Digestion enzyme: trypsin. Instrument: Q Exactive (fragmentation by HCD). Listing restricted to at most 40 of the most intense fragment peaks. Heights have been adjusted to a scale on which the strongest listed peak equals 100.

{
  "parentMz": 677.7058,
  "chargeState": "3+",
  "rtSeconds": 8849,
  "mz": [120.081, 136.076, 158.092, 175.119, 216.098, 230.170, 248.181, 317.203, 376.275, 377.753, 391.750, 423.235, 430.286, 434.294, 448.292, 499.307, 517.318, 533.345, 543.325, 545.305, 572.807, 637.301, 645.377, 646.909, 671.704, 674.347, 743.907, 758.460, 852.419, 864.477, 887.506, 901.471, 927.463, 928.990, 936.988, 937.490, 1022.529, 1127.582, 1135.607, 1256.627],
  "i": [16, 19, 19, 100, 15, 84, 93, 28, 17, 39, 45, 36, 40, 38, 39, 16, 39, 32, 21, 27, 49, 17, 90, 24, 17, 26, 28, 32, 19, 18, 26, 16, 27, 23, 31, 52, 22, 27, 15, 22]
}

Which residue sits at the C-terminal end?
Arginine, symbol R.

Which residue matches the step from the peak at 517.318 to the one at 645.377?
The distance between the peaks is 128.059, which fits the residue mass of glutamine (Q), 128.059.

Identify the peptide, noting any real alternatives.
1) (+229.16)-SISQLESLNRELQER (very strong)

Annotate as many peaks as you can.
mz,ion
158.09,y1-NH3+
175.12,y1+
216.10,int(SQ)
230.17,tag ion
317.20,b1+
430.29,b2+
499.31,b3-H2O+
517.32,b3+
545.31,y4+
572.81,y9++
645.38,b4+
671.70,precursor-H2O+++
674.35,y5+
743.91,b11++
758.46,b5+
864.48,b13++
887.51,b6+
927.46,y7-NH3+
1127.58,y9-NH3+
1256.63,y10-NH3+

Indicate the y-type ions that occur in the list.
y1, y4, y5 and y9.

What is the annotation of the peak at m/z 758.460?
m/z 758.460 is b5+: the first 5 residues (SISQL), charge 1+.

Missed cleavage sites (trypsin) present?
The enzyme failed to cut after R10, giving a count of 1.